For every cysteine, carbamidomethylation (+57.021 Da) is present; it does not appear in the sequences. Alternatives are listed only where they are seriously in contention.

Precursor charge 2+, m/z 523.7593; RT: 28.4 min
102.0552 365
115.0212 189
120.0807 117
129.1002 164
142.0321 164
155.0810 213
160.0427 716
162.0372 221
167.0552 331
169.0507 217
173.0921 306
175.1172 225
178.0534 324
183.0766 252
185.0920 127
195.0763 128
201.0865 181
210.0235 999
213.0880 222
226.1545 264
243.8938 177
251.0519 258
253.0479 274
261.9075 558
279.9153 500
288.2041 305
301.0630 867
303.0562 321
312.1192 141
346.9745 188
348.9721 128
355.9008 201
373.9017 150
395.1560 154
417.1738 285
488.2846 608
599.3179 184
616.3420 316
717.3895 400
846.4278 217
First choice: EAETQAEIR 99%
Chemical formula: C42H71N13O18; Calculated monoisotopic mass: 1045.5040 Da; Error: +0.0 ppm; Intensity explained: 29%; Bonds covered: 6 of 8; Neutral mass: 1045.504 Da; Order taken from the database: E1-A2, A6-E7
Peaks accounted for:
- 488.2846: y4
- 717.3895: y6
- 102.0552: a1
- 616.3420: y5
- 173.0921: a2
- 288.2041: y2
- 183.0766: b2-H2O
- 175.1172: y1
- 846.4278: y7
- 599.3179: y5-NH3
- 201.0865: b2
- 312.1192: b3-H2O

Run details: Trypsin digestion after TCEP/MMTS or DTT/iodoacetamide; 8-plex iTRAQ labelling for quantification; high-pH reversed-phase fractionation into 18 fractions; nano-LC RP-18, 0-35% acetonitrile over 160 min; Q Exactive data-dependent MS/MS. Proteins were digested with trypsin. Tandem mass spectra were obtained on Q Exactive.